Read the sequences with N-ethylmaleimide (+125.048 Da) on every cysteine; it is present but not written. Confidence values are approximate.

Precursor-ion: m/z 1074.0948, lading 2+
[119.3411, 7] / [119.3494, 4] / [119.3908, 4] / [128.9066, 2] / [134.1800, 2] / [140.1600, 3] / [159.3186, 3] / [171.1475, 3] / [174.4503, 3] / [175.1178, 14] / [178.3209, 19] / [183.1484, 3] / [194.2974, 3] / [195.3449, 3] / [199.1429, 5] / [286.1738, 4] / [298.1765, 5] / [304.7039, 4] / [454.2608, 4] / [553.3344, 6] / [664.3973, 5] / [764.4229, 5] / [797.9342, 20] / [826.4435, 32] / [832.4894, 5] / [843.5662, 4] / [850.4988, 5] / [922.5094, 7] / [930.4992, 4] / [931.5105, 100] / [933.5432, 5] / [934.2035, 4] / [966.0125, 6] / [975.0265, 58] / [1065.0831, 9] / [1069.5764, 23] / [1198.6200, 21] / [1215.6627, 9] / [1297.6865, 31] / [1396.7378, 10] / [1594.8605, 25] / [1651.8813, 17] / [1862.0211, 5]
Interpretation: VVSPLGPTVVEHPATLFLDR
Match confidence: firm, 99%
Modifications: none | Mass error: -1.7 ppm | Share of listed intensity explained: 83% | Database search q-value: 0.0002
Peak assignments: 171.1475 -> a2 | 175.1178 -> y1 | 199.1429 -> b2 | 286.1738 -> b3 | 298.1765 -> internal SPL | 553.3344 -> b6 | 764.4229 -> y6 | 797.9342 -> y14^2 | 826.4435 -> y15^2 | 832.4894 -> b9-H2O | 850.4988 -> b9 | 922.5094 -> y17-H2O^2 | 931.5105 -> y17^2 | 966.0125 -> y18-H2O^2 | 975.0265 -> y18^2 | 1065.0831 -> p-H2O^2 | 1069.5764 -> y9 | 1198.6200 -> y10 | 1215.6627 -> b12 | 1297.6865 -> y11 | 1396.7378 -> y12 | 1594.8605 -> y14 | 1651.8813 -> y15 | 1862.0211 -> y17

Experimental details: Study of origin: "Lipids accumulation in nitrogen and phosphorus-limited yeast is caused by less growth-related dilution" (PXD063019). Species listed for the study: Yarrowia lipolytica and Rhodotorula toruloides. Sample conditions: strain: IFO0880; material: cells; method: label-free data-dependent acquisition, Orbitrap Fusion Lumos. Digestion was done with trypsin. Note that fragmentation was by HCD.